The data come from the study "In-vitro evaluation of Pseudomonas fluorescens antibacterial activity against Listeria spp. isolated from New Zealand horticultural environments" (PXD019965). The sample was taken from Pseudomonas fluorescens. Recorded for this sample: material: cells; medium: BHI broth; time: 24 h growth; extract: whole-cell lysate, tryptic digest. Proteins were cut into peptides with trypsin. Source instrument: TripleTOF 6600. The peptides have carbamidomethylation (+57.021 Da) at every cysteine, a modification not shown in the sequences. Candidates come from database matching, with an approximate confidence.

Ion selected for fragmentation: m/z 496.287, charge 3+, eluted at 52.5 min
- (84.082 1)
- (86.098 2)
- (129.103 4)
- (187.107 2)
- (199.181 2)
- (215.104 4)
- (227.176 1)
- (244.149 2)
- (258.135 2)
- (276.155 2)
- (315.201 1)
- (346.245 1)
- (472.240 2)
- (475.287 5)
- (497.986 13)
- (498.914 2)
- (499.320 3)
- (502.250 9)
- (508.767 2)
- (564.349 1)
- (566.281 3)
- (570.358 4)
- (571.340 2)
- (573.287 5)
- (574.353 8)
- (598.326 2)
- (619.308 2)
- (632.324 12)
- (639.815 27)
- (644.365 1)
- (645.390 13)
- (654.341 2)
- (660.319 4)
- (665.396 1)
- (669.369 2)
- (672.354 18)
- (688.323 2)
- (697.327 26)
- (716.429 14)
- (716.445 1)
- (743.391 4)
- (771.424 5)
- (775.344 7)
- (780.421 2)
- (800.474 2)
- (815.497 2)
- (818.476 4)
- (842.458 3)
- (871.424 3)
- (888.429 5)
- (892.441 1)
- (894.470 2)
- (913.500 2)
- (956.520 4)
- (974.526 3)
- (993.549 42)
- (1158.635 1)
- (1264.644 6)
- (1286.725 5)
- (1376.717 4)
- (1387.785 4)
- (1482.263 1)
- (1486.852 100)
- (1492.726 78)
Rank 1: VTKEDVVAAVEAKK
How sure: 99%
Chemical formula: C65H115N17O22 | Calculated monoisotopic mass: 1485.8403 Da | Explained intensity: 39% | Backbone bonds with an ion: 10 of 13 | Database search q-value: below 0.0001 | Precursor neutral mass: 1485.839 Da | Stretches of unproven order: E4-D5, A12-K14
Peak annotations:
- y3+, 346.245
- y4+, 475.287
- y5+, 574.353
- y6+, 645.390
- y7+, 716.429
- y8+, 815.497
- y11+, 1158.635
- y12+, 1286.725
- y13+, 1387.785
- b5+, 573.287
- b6+, 672.354
- b7+, 771.424
- b8+, 842.458
- b9+, 913.500
- y1-H2O+, 129.103
- b6-H2O+, 654.341
- precursor+, 1486.852
- K-NH3 immonium, 84.082